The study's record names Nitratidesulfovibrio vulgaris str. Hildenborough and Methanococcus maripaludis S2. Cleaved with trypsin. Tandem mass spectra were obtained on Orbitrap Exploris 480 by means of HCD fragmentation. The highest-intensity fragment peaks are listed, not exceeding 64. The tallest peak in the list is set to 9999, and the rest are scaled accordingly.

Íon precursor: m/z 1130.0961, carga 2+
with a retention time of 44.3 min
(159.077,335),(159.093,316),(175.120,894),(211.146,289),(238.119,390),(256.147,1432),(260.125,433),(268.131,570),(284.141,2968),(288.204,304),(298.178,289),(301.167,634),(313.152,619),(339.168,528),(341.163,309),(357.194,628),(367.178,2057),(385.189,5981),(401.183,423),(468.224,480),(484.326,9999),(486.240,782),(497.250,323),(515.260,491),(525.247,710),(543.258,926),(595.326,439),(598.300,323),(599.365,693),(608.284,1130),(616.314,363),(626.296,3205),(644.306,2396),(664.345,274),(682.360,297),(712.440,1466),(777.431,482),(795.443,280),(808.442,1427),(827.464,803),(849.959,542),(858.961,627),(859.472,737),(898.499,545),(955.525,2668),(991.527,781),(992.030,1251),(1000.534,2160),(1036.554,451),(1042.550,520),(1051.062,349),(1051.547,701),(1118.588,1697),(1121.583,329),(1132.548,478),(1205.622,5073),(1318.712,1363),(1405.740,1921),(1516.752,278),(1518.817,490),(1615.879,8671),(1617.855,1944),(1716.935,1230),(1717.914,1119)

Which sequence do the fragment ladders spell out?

Precursor neutral mass is 2258.178 Da (m/z 1130.0961, charge state 2+).

Start at 19.018 (water plus a proton) and follow the y series from the C-terminus:
y1 175.120: +156.102 = R
y2 288.204: +113.084 = L/I
y4 484.326: +196.122 = a gap that fits P + V (order open)
y6 712.440: +228.114 = a gap that fits D + L/I, or E + V (order open)
y7 827.464: +115.024 = D
y8 898.499: +71.035 = A
y9 955.525: +57.026 = G
y10 1118.588: +163.063 = Y
y11 1205.622: +87.034 = S
y12 1318.712: +113.090 = L/I
y13 1405.740: +87.028 = S
y14 1518.817: +113.077 = L/I
y15 1615.879: +97.062 = P
y16 1716.935: +101.056 = T
Subtracting the last y ion from MH+: 542.25 = a gap that this step does not resolve

b ladder from the N-terminus, baseline proton = 1.007:
b2 159.077: +158.070 = a gap that fits A + S, or G + T (order open)
b3 260.125: +101.048 = T
b5 543.258: +283.133 = a gap that fits P + W (order open)
b6 644.306: +101.048 = T

These steps get as far as <gap 158.070>T<gap 283.133>TPLSLSYGAD<gap 228.114><gap 196.122>LR, leaving the gaps open. I and L are not distinguished.

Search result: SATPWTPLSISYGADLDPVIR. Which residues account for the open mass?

- SA: calculated 158.069, observed 158.070
- PW: calculated 283.132, observed 283.133
- LD: calculated 228.111, observed 228.114
- PV: calculated 196.121, observed 196.122
Total: 2258.158 Da calculated, 2258.178 Da from the precursor.

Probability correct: 0.99
Marked peaks: {"y1": 175.12, "y2": 288.20, "y4": 484.33, "y6": 712.44, "y7": 827.46, "y8": 898.50, "y9": 955.53, "y10": 1118.59, "y11": 1205.62, "y12": 1318.71, "y13": 1405.74, "y14": 1518.82, "y15": 1615.88, "y15²⁺": 808.44, "y16": 1716.94, "y16²⁺": 858.96, "y18²⁺": 1000.53, "y19²⁺": 1051.06, "b2": 159.08, "b3": 260.13, "b5": 543.26, "b6": 644.31, "y16-H2O²⁺": 849.96, "y18-H2O²⁺": 991.53, "y19-NH3²⁺": 1042.55, "b4-H2O": 339.17, "b5-H2O": 525.25, "b6-H2O": 626.30, "b10-H2O": 1036.55, "a5": 515.26, "a6": 616.31, "prec-NH3²⁺": 1121.58, "internal PL": 211.15, "internal PW-CO": 256.15, "internal PW": 284.14, "internal PLS": 298.18, "internal TPW-H2O": 367.18, "internal TPW": 385.19, "internal TPWT": 486.24, "internal PWTPL": 595.33, "internal PWTPLS": 682.36, "imm. W": 159.09, "y18-H2O²⁺+i": 992.03}